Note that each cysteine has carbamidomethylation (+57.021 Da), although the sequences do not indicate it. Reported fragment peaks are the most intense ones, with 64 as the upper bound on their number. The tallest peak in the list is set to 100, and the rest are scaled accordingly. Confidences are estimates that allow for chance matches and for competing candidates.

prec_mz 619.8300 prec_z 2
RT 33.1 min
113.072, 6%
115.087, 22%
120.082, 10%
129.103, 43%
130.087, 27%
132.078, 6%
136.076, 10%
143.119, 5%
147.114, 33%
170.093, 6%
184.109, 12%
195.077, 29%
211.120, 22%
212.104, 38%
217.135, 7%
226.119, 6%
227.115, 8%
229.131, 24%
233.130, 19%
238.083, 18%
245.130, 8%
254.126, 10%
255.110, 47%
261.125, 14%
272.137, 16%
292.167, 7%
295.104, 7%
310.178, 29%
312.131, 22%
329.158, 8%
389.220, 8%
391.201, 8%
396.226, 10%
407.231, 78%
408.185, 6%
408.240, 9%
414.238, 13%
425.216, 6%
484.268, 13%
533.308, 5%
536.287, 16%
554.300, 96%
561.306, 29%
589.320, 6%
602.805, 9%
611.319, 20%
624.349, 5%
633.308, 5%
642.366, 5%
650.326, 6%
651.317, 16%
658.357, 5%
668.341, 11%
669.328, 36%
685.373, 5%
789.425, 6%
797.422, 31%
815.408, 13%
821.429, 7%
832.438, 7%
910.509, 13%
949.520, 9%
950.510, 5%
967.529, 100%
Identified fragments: 967.529 is y8 | 554.300 is y4 | 407.231 is y3 | 255.110 is b2-NH3 | 129.103 is y1-H2O | 669.328 is y5 | 147.114 is y1 | 797.422 is y6 | 310.178 is y2 | 130.087 is y1-NH3 | 312.131 is b3-NH3 | 611.319 is parent-NH3++ | 233.130 is internal PY-CO | 272.137 is b2 | 536.287 is y4-H2O | 651.317 is y5-H2O | 261.125 is internal PY | 414.238 is internal GLKD | 910.509 is y7 | 484.268 is y8++ | 815.408 is b7-NH3 | 668.341 is b6-NH3 | 254.126 is b2-H2O | 120.082 is F immonium | 136.076 is Y immonium | 949.520 is y8-H2O | 329.158 is b3 | 389.220 is y3-H2O | 245.130 is internal FP | 391.201 is internal KDF | 217.135 is internal FP-CO | 292.167 is y2-H2O | 832.438 is b7 | 425.216 is b4-NH3 | 685.373 is b6 | 950.510 is y8-NH3
Leading candidate: NR[Deamidated]GLKDFPYK (95%); or N[Deamidated]RGLKDFPYK (5%)
These differ only in where the modification sits.
PTMs: citrullination on R2
Elemental formula: C57H87N15O16
Intensity explained: 72%
Taxon: Homo sapiens
Stretches of unproven order: N1-R2

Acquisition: The sample was sourced from Homo sapiens. Proteins were digested with trypsin. MS2 fragmentation method: HCD.